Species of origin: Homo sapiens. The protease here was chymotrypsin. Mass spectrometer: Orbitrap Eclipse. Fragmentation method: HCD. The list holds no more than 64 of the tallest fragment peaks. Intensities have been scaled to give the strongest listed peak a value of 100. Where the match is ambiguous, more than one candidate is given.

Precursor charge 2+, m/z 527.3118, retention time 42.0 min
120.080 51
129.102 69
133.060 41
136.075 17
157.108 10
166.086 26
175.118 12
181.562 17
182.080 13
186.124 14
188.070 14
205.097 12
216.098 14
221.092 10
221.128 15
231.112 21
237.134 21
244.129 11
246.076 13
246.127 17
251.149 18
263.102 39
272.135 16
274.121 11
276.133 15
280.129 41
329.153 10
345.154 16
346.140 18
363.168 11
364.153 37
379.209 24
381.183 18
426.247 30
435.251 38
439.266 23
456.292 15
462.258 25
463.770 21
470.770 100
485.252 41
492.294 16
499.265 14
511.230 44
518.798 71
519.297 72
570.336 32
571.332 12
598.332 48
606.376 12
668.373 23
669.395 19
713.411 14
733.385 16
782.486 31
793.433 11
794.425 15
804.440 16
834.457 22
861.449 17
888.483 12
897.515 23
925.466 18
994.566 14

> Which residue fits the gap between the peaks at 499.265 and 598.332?
Observed 99.067, residue mass 99.068, matched to valine (V).

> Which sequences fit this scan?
{"RDINVPRAL": 0.99}

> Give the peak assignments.
456.292 is y4, 669.395 is y6, 782.486 is y7, 897.515 is y8, 272.135 is b2, 499.265 is b4, 598.332 is b5, 426.247 is b7++, 439.266 is y4-NH3, 834.457 is b7-NH3, 570.336 is a5, 518.798 is prec-NH3++, 519.297 is prec-NH3++ isotope

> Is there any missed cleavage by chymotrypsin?
Count: 0.

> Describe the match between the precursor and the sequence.
The theoretical m/z is 527.3118, which gives an error of 0.0 ppm.

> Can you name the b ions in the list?
b2, b4, b5 and b7.